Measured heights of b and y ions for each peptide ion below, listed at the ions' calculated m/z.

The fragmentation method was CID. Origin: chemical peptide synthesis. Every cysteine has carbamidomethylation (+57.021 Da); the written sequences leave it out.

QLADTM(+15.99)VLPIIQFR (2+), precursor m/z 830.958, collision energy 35
- pk 313.187 0.01 = b3
- pk 322.187 0.03 = y2
- pk 428.214 0.01 = b4
- pk 450.246 0.14 = y3
- pk 529.262 0.02 = b5
- pk 563.330 0.14 = y4
- pk 617.355 0.01 = y10 2+
- pk 676.297 0.04 = b6
- pk 710.387 0.01 = y12 2+
- pk 773.467 1.00 = y6
- pk 775.365 0.09 = b7
- pk 886.551 0.35 = y7
- pk 888.450 0.21 = b8
- pk 985.502 0.15 = b9
- pk 1098.586 0.05 = b10
- pk 1132.655 0.08 = y9
- pk 1211.670 0.05 = b11
- pk 1233.702 0.06 = y10
- pk 1339.729 0.02 = b12
- pk 1348.729 0.05 = y11
- pk 1419.766 0.06 = y12
- pk 1486.797 0.01 = b13

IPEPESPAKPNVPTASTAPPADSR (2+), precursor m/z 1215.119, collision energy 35
- pk 545.268 0.02 = y5
- pk 566.282 0.04 = b5
- pk 635.325 0.04 = y13 2+
- pk 642.321 0.32 = y6
- pk 653.314 0.06 = b6
- pk 713.358 0.05 = y7
- pk 804.921 0.02 = y16 2+
- pk 814.405 0.04 = y8
- pk 821.404 0.07 = b8
- pk 840.439 0.01 = y17 2+
- pk 888.966 0.07 = y18 2+
- pk 901.437 0.08 = y9
- pk 932.482 0.17 = y19 2+
- pk 949.499 0.36 = b9
- pk 972.474 0.04 = y10
- pk 1045.529 0.72 = y21 2+
- pk 1046.552 0.19 = b10
- pk 1073.522 0.02 = y11
- pk 1110.051 0.14 = y22 2+
- pk 1158.577 0.16 = y23 2+
- pk 1160.595 0.04 = b11
- pk 1170.575 0.51 = y12
- pk 1259.663 0.15 = b12
- pk 1269.643 0.06 = y13
- pk 1383.686 0.02 = y14
- pk 1457.763 0.01 = b14
- pk 1480.739 1.00 = y15
- pk 1528.801 0.03 = b15
- pk 1608.834 0.07 = y16
- pk 1615.833 0.01 = b16
- pk 1679.871 0.02 = y17
- pk 1716.880 0.02 = b17
- pk 1776.924 0.11 = y18
- pk 1787.917 0.15 = b18
- pk 1863.956 0.04 = y19

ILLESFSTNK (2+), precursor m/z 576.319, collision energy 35
- pk 227.175 0.33 = b2
- pk 261.156 0.06 = y2
- pk 298.656 0.02 = y5 2+
- pk 340.259 0.10 = b3
- pk 342.172 0.02 = y6 2+
- pk 362.203 0.06 = y3
- pk 406.693 0.03 = y7 2+
- pk 449.235 0.31 = y4
- pk 463.235 0.20 = y8 2+
- pk 469.302 0.16 = b4
- pk 519.777 0.11 = y9 2+
- pk 556.334 0.26 = b5
- pk 596.304 0.09 = y5
- pk 683.336 0.26 = y6
- pk 703.403 0.09 = b6
- pk 790.435 0.05 = b7
- pk 812.378 0.29 = y7
- pk 891.482 0.05 = b8
- pk 925.463 1.00 = y8
- pk 1005.525 0.07 = b9
- pk 1038.547 0.09 = y9

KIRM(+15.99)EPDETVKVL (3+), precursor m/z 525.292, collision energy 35
- pk 231.170 0.13 = y2
- pk 337.686 0.10 = b5 2+
- pk 359.265 0.05 = y3
- pk 386.213 0.03 = b6 2+
- pk 398.287 0.02 = b3
- pk 402.229 0.01 = y7 2+
- pk 443.726 0.28 = b7 2+
- pk 450.755 0.20 = y8 2+
- pk 458.334 0.07 = y4
- pk 508.247 0.11 = b8 2+
- pk 558.771 0.09 = b9 2+
- pk 559.381 0.09 = y5
- pk 608.306 0.37 = b10 2+
- pk 666.845 0.09 = y11 2+
- pk 672.353 1.00 = b11 2+
- pk 674.365 0.10 = b5
- pk 688.424 0.14 = y6
- pk 721.887 0.38 = b12 2+
- pk 723.387 0.47 = y12 2+
- pk 803.451 0.03 = y7
- pk 886.445 0.01 = b7
- pk 900.504 0.05 = y8
- pk 1215.604 0.02 = b10

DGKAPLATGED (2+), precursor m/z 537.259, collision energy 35
- pk 235.124 0.04 = b5 2+
- pk 263.087 0.04 = y2
- pk 301.151 0.09 = b3
- pk 320.109 0.13 = y3
- pk 327.184 0.02 = b7 2+
- pk 372.188 0.22 = b4
- pk 377.708 0.13 = b8 2+
- pk 406.219 0.04 = b9 2+
- pk 421.157 0.44 = y4
- pk 451.235 0.04 = y9 2+
- pk 469.241 0.07 = b5
- pk 470.740 1.00 = b10 2+
- pk 479.746 0.11 = y10 2+
- pk 492.194 0.36 = y5
- pk 582.325 0.29 = b6
- pk 605.278 0.07 = y6
- pk 653.362 0.58 = b7
- pk 702.330 0.31 = y7
- pk 754.409 0.40 = b8
- pk 773.368 0.27 = y8
- pk 811.431 0.13 = b9
- pk 940.473 0.09 = b10

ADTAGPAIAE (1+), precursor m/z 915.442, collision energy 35
- pk 500.271 0.12 = y5
- pk 557.293 0.20 = y6
- pk 584.267 0.09 = b7
- pk 628.330 0.06 = y7
- pk 697.352 1.00 = b8
- pk 729.378 0.07 = y8
- pk 768.389 0.60 = b9

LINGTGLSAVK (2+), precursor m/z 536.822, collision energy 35
- pk 227.175 0.22 = b2
- pk 246.181 0.01 = y2
- pk 317.218 0.02 = y3
- pk 341.218 0.07 = b3
- pk 398.240 0.02 = b4
- pk 404.250 0.06 = y4
- pk 423.738 0.06 = y9 2+
- pk 480.280 0.04 = y10 2+
- pk 499.287 0.05 = b5
- pk 517.334 0.03 = y5
- pk 574.356 0.11 = y6
- pk 669.393 0.02 = b7
- pk 675.404 0.05 = y7
- pk 732.425 0.14 = y8
- pk 846.468 1.00 = y9
- pk 926.531 0.07 = b10
- pk 959.552 0.02 = y10